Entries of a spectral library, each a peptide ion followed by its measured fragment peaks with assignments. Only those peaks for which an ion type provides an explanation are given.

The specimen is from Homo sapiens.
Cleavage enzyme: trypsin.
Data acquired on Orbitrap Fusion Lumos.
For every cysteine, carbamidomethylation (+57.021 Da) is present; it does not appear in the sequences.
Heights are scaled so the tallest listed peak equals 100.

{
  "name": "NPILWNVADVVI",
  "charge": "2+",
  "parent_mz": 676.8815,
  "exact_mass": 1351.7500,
  "ms2": [[231.171, 41, "y2"], [325.186, 52, "b3"], [438.273, 56, "b4"], [738.385, 100, "b6"], [837.464, 49, "b7"], [1023.526, 82, "b9"]]
}
Confidence: confident, 99%

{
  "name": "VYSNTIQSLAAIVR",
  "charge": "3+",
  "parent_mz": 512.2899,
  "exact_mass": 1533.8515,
  "ms2": [[136.075, 31, "Imm-Y"], [157.133, 5, "int LA-CO"], [173.128, 6, "int SL-CO"], [175.119, 25, "y1"], [185.128, 6, "int LA"], [197.128, 15, "int TI-H2O"], [198.088, 10, "int NT-H2O"], [201.124, 6, "int SL"], [202.082, 6, "int SN"], [214.155, 9, "int IQ-CO"], [215.139, 5, "int TI"], [216.098, 9, "int NT"], [235.144, 30, "a2"], [242.151, 9, "int IQ"], [257.160, 7, "y2-NH3"], [263.140, 9, "b2"], [274.187, 10, "y2"], [285.120, 11, "int SNT-H2O"], [303.130, 14, "int SNT"], [387.272, 19, "y3"], [420.262, 9, "y8-H2O(2+)"], [458.309, 54, "y4"], [529.346, 100, "y5"], [537.269, 5, "a5"], [547.252, 19, "b5-H2O"], [565.263, 19, "b5"], [642.430, 20, "y6"], [678.345, 11, "b6"], [729.462, 62, "y7"], [840.495, 14, "y8-NH3"], [857.519, 54, "y8"]]
}
Confidence: confident, 99%

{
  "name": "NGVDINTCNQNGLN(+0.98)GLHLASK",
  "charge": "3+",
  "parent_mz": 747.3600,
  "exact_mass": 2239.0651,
  "ms2": [[172.071, 73, "b2"], [201.123, 24, "y4-NH3(2+)"], [216.097, 11, "int NT"], [229.118, 7, "int DI"], [234.144, 25, "y2"], [243.106, 7, "int NQ"], [253.128, 8, "b3-H2O"], [254.112, 18, "b3-NH3"], [262.086, 11, "int TC"], [271.140, 78, "b3"], [305.181, 44, "y3"], [363.218, 8, "y7(2+)"], [369.143, 17, "b4-NH3"], [376.128, 10, "int NTC"], [386.166, 36, "b4"], [418.266, 24, "y4"], [420.730, 12, "y8(2+)"], [423.198, 9, "int N(+0.98)GLH"], [444.211, 11, "int DINT"], [555.323, 31, "y5"], [725.429, 32, "y7"], [822.445, 13, "y8-H2O"], [840.457, 100, "y8"], [862.909, 10, "y16-NH3(2+)"], [871.420, 15, "y16(2+)"], [927.956, 8, "y17(2+)"], [953.539, 17, "y9"], [1010.558, 34, "y10"], [1107.587, 18, "y11-NH3"], [1124.606, 49, "y11"], [1235.632, 17, "y12-NH3"], [1349.671, 10, "y13-NH3"], [1366.703, 15, "y13"]]
}
Confidence: confident, 99%

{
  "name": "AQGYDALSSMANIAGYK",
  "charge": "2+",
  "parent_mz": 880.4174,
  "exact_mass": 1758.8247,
  "ms2": [[147.112, 9, "y1"], [183.076, 19, "b2-NH3"], [185.128, 3, "int AL"], [193.097, 7, "int GY-CO"], [200.102, 37, "b2"], [221.092, 5, "int GY"], [239.116, 4, "b3-H2O"], [240.098, 7, "b3-NH3"], [257.124, 28, "b3"], [310.176, 6, "y2"], [336.118, 17, "int GYD"], [367.198, 20, "y3"], [407.158, 10, "int GYDA"], [438.235, 35, "y4"], [464.180, 5, "int QGYD"], [517.199, 4, "b5-H2O"], [518.189, 14, "b5-NH3"], [535.216, 4, "b5"], [551.317, 9, "y5"], [606.253, 5, "b6"], [665.358, 13, "y6"], [736.397, 23, "y7"], [867.435, 17, "y8"], [954.468, 36, "y9"], [1041.495, 100, "y10"], [1154.585, 40, "y11"], [1225.620, 25, "y12"], [1323.624, 6, "y13-NH3"], [1340.647, 38, "y13"], [1503.706, 8, "y14"], [1560.732, 29, "y15"]]
}
Confidence: confident, 99%

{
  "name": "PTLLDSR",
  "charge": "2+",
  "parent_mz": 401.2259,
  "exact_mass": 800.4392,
  "ms2": [[112.087, 1, "Imm-R-NH3"], [158.092, 4, "y1-NH3"], [171.113, 32, "a2"], [175.119, 10, "y1"], [181.097, 17, "b2-H2O"], [187.144, 7, "int TL-CO"], [197.128, 3, "int TL-H2O"], [199.107, 17, "b2"], [199.180, 3, "int LL-CO"], [215.139, 6, "int TL"], [227.175, 1, "int LL"], [244.140, 2, "y2-H2O"], [245.124, 6, "y2-NH3"], [262.151, 100, "y2"], [294.181, 7, "b3-H2O"], [312.192, 3, "b3"], [342.202, 2, "int LLD"], [360.151, 5, "y3-NH3"], [377.178, 10, "y3"], [443.249, 1, "int TLLD"], [473.235, 3, "y4-NH3"], [490.261, 19, "y4"], [540.301, 1, "b5"], [585.336, 1, "y5-H2O"], [586.320, 2, "y5-NH3"], [603.345, 48, "y5"], [686.381, 5, "y6-H2O"], [704.391, 66, "y6"]]
}
Confidence: confident, 99%